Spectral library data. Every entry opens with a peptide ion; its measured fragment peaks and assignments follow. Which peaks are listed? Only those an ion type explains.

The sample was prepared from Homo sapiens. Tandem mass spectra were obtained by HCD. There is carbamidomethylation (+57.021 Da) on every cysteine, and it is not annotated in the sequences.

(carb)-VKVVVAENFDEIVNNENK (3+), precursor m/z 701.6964
120.083	67	immonium F
147.115	14	y1
261.160	28	y2
384.728	8	b7 2+
441.749	13	b8 2+
504.247	18	y4
515.286	16	b9 2+
572.803	13	b10 2+
601.267	9	y5-NH3
618.293	67	y5
637.321	31	b11 2+
693.859	10	b12 2+
717.362	100	y6
768.448	35	b7
830.450	34	y7
882.491	43	b8
959.495	25	y8
1029.565	11	b9
1074.521	34	y9
1144.593	12	b10
1273.636	24	b11
Reliability: 0.99

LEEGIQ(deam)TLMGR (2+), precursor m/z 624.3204
175.120	6	y1
187.072	5	internal-EG
215.140	75	a2
232.141	16	y2
241.083	4	internal-EE-H2O
243.135	64	b2
259.094	6	internal-EE
282.146	5	internal-EGI-H2O
300.156	6	internal-EGI
316.115	6	internal-EEG
344.181	4	a3
363.182	20	y3
372.178	7	b3
401.205	5	a4
411.188	6	b4-H2O
429.199	11	b4
476.268	15	y4
577.315	44	y5
688.345	10	y6-H2O
706.358	84	y6
819.443	16	y7
876.464	69	y8
987.497	15	y9-H2O
1005.507	100	y9
1116.544	5	y10-H2O
1134.555	16	y10
Reliability: 0.99

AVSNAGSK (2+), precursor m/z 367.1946
129.102	13	y1-H2O
130.086	5	y1-NH3
143.118	69	a2
147.112	9	y1
171.112	17	b2
202.082	9	internal-SN
216.133	2	y2-H2O
234.143	6	y2
273.118	2	internal-SNA
291.165	13	y3
362.202	13	y4
476.244	7	y5
545.266	5	y6-H2O
546.254	6	y6-NH3
563.277	100	y6
644.333	2	y7-H2O
662.342	6	y7
Reliability: 0.99

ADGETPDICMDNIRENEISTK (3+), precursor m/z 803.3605
187.071	79	b2
213.087	62	internal-PD
231.097	16	internal-ET
244.092	42	b3
248.160	22	y2
270.108	21	internal-GET-H2O
288.118	38	internal-GET
302.098	19	internal-DGE
314.134	14	internal-TPD
326.171	20	internal-PDI
335.192	35	y3
345.141	17	a4
355.124	15	b4-H2O
373.135	22	b4
448.276	13	y4
456.170	19	b5-H2O
474.178	13	b5
805.367	35	y13 2+
861.909	40	y14 2+
919.420	25	y15 2+
959.440	18	y16-NH3 2+
967.947	100	y16 2+
1018.472	21	y17 2+
1203.634	12	y10
1449.707	12	y12
1609.728	16	y13
Reliability: 0.99

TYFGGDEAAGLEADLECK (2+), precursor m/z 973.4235
136.075	29	immonium Y
237.123	100	a2
242.150	6	internal-AGL
265.118	40	b2
307.142	35	y2
377.146	18	internal-FGGD
418.175	7	y3-H2O
436.185	15	y3
549.269	23	y4
664.297	8	y5
735.337	23	y6
864.376	22	y7
977.459	6	y8
1034.486	36	y9
1105.515	33	y10
1176.570	9	y11
1534.679	17	y15
1681.722	7	y16
Reliability: 0.99